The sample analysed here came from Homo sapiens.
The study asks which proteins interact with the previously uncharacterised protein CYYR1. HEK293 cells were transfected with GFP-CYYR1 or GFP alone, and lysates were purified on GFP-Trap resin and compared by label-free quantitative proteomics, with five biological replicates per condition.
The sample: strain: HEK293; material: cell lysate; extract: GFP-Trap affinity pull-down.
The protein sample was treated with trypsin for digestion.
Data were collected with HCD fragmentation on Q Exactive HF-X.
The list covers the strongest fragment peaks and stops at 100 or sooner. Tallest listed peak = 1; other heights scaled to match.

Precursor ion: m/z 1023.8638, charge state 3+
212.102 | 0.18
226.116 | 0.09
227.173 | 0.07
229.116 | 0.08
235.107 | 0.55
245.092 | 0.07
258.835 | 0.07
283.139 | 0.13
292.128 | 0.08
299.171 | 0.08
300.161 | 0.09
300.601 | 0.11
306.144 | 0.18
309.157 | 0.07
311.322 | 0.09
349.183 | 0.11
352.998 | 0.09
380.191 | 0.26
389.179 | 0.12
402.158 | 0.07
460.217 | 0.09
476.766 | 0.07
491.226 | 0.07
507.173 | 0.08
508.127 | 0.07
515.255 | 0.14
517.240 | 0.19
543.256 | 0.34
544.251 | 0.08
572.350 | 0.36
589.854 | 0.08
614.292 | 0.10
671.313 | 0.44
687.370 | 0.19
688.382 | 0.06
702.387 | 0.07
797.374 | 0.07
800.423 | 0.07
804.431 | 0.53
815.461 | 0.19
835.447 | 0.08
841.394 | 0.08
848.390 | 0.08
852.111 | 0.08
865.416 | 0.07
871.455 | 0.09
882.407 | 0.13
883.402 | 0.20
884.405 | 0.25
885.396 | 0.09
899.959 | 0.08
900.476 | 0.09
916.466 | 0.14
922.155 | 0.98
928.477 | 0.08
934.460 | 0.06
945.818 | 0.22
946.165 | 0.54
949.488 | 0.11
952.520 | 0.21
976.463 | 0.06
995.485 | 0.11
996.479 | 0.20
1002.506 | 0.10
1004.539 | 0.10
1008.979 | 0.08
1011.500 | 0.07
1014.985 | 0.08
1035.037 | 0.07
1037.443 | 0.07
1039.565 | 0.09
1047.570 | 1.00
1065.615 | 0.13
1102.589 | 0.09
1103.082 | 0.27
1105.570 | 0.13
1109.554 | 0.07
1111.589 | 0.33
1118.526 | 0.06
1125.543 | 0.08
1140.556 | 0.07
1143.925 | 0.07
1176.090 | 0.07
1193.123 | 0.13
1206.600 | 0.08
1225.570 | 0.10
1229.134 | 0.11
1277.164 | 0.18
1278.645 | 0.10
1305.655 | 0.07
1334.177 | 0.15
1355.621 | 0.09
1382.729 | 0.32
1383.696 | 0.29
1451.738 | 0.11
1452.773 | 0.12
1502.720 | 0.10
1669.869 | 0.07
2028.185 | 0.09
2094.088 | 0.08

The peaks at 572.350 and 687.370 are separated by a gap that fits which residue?
Peak-to-peak difference 115.020; matches aspartate (D), residue mass 115.027.

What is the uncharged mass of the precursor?
By the relation M = (m/z − 1.00728) × 3, M is 3068.570 Da.

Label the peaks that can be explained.
y(5) 572.350, y(6) 687.370, y(7) 815.461, y(8) 952.520, y(8)++ 476.766, y(9) 1065.615, y(10)++ 589.854, y(15) 1669.869, y(15)++ 835.447, y(16)++ 899.959, y(19)++ 1047.570, y(20)++ 1111.589, y(21)++ 1193.123, y(23)++ 1277.164, y(25)++ 1334.177, y(26)++ 1382.729, b(2) 235.107, b(3) 306.144, b(5) 460.217, b(6) 517.240, b(7) 614.292, b(9) 848.390, b(10) 976.463, y(20)-H2O++ 1102.589, y(20)-NH3++ 1103.082, internal-PGG 212.102, internal-APG 226.116, internal-APGG 283.139, internal-PGGPA 380.191, internal-YQP 389.179, internal-PGGPAY 543.256

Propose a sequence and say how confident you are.
AYAPGGPAYQPVVEAFGTDILHKDGIINR, high